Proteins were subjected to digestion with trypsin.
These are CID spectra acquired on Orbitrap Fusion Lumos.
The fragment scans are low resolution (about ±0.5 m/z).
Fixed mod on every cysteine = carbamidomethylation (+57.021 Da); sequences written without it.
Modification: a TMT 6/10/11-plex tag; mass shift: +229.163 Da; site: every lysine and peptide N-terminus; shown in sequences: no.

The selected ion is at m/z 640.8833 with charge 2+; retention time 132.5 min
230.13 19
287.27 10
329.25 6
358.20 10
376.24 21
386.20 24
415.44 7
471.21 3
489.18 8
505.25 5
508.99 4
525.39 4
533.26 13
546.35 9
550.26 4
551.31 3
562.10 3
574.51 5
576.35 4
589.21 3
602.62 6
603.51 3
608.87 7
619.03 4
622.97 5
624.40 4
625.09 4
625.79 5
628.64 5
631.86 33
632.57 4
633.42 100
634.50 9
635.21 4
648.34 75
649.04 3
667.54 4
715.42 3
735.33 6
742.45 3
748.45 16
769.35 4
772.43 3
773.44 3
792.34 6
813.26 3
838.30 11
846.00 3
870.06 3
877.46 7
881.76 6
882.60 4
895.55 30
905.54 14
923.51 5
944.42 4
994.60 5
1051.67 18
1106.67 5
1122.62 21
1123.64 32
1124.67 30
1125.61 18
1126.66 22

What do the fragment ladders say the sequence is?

The neutral mass is 1279.752 Da for the 2+ precursor at m/z 640.8833.

y-ion series, C-terminus onward, starting at 19.018 (water plus a proton):
y1 376.24: +357.22 = K(+229.16)
y3 546.35: +170.11 = a mass that would fit A + V, or G + L/I
y4 633.42: +87.07 = S
y5 748.45: +115.03 = D
y6 895.55: +147.10 = F
y7 994.60: +99.05 = V
Difference between MH+ and the last y ion: 286.16 = G with the terminal +229.16

From a start of one proton (1.007), the b ions read from the N-terminal end:
b1 287.27: +286.26 = G with the terminal +229.16
b2 386.20: +98.93 = V
b3 533.26: +147.06 = F
b4 648.34: +115.08 = D
b5 735.33: +86.99 = S
b6 792.34: +57.01 = G
b7 905.54: +113.20 = L/I
What remains between the final b ion and the whole peptide (MH+, less water)? 357.21 = K(+229.16)

Spectrum assigned to GVFDSGLK (calc. 1279.754 Da). The masses do not tell L from I, so that choice is not read from the ladders.

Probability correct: 0.99
Assigned peaks:
m/z 287.27: b1
m/z 358.20: a2 or y1-H2O
m/z 376.24: y1
m/z 386.20: b2
m/z 505.25: a3
m/z 533.26: b3
m/z 546.35: y3
m/z 631.86: precursor-H2O++
m/z 633.42: y4
m/z 634.50: y4 isotope
m/z 648.34: b4
m/z 735.33: b5
m/z 748.45: y5
m/z 792.34: b6
m/z 895.55: y6
m/z 905.54: b7
m/z 994.60: y7